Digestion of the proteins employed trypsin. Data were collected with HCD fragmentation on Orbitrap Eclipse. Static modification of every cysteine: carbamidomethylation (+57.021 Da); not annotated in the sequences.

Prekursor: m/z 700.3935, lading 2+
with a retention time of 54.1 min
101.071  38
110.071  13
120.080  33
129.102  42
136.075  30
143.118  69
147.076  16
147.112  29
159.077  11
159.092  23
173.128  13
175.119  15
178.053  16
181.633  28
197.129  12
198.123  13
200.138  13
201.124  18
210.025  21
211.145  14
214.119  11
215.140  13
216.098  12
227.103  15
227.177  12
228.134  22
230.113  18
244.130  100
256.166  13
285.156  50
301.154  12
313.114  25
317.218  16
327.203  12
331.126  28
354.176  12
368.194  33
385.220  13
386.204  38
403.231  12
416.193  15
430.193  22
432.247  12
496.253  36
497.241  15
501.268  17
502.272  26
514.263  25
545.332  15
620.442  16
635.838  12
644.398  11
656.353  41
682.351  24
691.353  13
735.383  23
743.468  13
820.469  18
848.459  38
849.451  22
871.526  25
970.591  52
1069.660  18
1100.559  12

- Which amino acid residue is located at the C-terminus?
  Residue: lysine (K).

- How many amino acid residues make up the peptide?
  The peptide has 13 residues.

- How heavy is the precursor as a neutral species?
  Taking the proton mass 1.00728 off the m/z and then multiplying by 2 gives 1398.772 Da.

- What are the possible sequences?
  DSQVVQVVLDGLK
Estimated confidence: 99%
Other possibilities: none

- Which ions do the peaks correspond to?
  101.071 imm. Q; 129.102 y1-H2O; 147.112 y1; 313.114 b3-H2O; 317.218 y3; 331.126 b3; 430.193 b4; 432.247 y4; 545.332 y5; 644.398 y6; 743.468 y7; 871.526 y8; 970.591 y9; 1069.660 y10